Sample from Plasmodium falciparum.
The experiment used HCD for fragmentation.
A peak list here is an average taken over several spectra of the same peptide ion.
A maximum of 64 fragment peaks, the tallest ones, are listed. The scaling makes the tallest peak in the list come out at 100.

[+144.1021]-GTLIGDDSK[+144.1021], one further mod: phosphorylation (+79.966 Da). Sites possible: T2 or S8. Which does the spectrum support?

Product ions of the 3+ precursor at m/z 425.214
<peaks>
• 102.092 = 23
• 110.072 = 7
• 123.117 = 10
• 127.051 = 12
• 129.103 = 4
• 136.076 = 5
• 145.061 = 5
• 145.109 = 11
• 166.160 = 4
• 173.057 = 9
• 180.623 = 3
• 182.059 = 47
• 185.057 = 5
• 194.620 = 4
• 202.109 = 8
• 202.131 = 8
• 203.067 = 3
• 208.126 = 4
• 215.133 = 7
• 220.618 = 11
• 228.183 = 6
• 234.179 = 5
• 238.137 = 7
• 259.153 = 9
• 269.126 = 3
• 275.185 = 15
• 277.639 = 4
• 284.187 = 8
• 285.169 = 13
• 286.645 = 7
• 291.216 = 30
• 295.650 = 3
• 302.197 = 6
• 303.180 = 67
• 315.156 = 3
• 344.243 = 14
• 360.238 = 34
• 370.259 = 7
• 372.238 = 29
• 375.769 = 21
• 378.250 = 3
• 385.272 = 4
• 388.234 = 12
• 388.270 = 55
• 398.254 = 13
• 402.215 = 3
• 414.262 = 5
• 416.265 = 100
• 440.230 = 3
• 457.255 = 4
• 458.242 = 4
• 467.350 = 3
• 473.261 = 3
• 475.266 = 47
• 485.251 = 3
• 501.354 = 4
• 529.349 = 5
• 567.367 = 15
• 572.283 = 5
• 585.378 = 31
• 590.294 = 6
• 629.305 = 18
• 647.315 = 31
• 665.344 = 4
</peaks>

The modification is assigned to S8: [+144.1021]-GTLIGDDS[+79.9663]K[+144.1021]. Modification at S8 explains b2+ at 303.180, b3+ at 416.265 and b4+ at 529.349; modification at T2 does not.

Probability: 99%
Fragment assignments: 145.061 (int. GD-CO), 145.109 (cleaved tag), 173.057 (int. GD), 180.623 (y2-H3PO4++), 202.131 (b1+), 238.137 (y3-H3PO4++), 275.185 (a2+), 285.169 (b2-H2O+), 291.216 (y1+), 295.650 (y4-H3PO4++), 303.180 (b2+), 360.238 (y2-H3PO4+), 388.270 (a3+), 398.254 (b3-H2O+), 416.265 (b3+), 475.266 (y3-H3PO4+), 501.354 (a4+), 529.349 (b4+), 590.294 (y4-H3PO4+), 647.315 (y5-H3PO4+)